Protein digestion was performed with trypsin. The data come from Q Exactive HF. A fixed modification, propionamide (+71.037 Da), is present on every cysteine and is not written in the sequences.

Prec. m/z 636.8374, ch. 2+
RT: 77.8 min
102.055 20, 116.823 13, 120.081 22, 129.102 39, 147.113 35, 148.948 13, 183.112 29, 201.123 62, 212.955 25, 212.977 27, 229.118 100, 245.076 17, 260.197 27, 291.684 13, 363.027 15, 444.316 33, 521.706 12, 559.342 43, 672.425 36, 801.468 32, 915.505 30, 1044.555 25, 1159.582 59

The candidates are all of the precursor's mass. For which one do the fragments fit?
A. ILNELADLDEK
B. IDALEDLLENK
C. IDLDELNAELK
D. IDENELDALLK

Answer: D
Matched fragment ions of the b and y series: 2 for A, 4 for B, 5 for C and 10 for D.

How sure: 0.99
Assigned peaks: 147.11 is y1+ +K, 260.20 is y2+ +L, 444.32 is y4+ +AL, 559.34 is y5+ +D, 672.43 is y6+ +L, 801.47 is y7+ +E, 915.51 is y8+ +N, 1044.56 is y9+ +E, 1159.58 is y10+ +D, 229.12 is b2+ +ID, 129.10 is y1-H2O+, 201.12 is a2+, 245.08 is internal-DE, 102.06 is E immonium